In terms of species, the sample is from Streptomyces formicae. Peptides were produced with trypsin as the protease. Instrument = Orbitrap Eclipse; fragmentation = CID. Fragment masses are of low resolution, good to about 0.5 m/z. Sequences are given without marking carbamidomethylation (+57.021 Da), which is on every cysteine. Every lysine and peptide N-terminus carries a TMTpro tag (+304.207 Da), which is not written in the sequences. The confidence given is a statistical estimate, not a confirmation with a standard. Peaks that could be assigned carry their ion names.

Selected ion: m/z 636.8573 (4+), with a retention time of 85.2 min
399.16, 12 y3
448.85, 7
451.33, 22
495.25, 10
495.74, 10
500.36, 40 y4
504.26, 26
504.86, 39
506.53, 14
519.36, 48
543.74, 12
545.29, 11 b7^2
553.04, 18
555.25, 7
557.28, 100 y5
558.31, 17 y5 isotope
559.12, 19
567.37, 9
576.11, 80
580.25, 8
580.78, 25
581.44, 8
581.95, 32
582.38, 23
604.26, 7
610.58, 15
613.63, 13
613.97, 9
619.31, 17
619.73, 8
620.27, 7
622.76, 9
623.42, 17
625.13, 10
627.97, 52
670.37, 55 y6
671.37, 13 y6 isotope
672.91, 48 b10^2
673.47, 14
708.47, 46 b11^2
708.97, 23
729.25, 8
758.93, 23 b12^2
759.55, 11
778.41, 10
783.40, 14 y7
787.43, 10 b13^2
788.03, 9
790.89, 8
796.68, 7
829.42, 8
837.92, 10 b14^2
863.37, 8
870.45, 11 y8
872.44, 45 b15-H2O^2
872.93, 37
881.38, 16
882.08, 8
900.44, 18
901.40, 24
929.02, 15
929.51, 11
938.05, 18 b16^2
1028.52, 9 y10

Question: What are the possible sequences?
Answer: VRTEALDALAATGTSLLGTSHR
Certainty: 0.99

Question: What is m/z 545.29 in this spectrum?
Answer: m/z 545.29 is identified as b7^2, representing the first 7 residues (VRTEALD), charge 2+.